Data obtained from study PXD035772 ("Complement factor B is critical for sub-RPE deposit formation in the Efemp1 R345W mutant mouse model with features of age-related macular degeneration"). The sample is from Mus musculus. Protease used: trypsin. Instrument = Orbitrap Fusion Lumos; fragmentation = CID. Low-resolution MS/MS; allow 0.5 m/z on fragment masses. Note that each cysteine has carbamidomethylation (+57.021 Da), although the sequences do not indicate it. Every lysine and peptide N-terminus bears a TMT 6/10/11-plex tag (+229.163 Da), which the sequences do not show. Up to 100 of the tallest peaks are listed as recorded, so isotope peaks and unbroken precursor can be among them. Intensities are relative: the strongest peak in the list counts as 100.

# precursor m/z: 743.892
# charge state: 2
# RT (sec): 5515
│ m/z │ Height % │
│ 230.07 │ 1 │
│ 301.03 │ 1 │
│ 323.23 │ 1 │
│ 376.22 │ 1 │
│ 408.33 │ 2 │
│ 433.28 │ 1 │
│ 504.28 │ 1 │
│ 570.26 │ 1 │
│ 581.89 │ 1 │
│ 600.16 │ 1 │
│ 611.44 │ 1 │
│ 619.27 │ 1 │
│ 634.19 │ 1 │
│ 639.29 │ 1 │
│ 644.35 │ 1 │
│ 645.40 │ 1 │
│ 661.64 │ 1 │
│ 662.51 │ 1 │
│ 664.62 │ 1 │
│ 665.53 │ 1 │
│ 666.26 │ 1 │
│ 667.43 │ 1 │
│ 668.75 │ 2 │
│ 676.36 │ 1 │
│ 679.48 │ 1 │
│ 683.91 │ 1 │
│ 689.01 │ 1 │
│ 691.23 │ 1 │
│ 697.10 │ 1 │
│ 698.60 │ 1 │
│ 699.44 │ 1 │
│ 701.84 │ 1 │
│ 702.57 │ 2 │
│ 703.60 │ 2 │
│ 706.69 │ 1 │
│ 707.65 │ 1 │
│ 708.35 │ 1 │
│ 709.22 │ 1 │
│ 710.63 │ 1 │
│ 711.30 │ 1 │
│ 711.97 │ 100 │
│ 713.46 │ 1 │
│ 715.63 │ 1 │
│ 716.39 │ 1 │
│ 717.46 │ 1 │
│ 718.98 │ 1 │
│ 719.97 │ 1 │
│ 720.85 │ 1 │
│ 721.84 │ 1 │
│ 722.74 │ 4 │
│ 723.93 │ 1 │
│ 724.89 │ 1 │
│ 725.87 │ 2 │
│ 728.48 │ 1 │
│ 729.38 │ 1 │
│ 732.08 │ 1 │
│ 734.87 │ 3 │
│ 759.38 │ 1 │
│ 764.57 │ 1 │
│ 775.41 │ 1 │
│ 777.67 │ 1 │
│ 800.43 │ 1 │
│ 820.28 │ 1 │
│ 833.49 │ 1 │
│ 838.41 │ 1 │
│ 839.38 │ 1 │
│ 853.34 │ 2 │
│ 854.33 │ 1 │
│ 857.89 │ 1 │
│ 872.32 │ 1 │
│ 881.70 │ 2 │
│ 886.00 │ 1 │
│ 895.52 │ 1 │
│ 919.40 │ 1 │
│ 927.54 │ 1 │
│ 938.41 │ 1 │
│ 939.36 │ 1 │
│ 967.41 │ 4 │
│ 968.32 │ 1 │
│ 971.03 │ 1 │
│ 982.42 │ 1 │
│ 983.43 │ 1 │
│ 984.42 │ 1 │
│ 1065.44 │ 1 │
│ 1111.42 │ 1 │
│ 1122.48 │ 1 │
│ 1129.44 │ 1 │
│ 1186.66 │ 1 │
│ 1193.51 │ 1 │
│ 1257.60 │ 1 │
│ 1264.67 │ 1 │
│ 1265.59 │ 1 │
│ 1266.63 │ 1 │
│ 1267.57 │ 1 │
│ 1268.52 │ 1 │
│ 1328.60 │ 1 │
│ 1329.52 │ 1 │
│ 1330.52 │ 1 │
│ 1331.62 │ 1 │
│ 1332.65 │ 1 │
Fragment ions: y4 853.34 | precursor-H2O++ 734.87 | y4 iso1 854.33
Ranked matches:
- AGM[Oxidation]EWYQK, probability 0.90
Monoisotopic mass: 1485.7692 Da
Explained intensity: 3%
Protein: Dermatopontin (Dpt, Q9QZZ6)
Measured neutral mass: 1485.769 Da
Order not shown by the fragments: A1-E4, W5-K8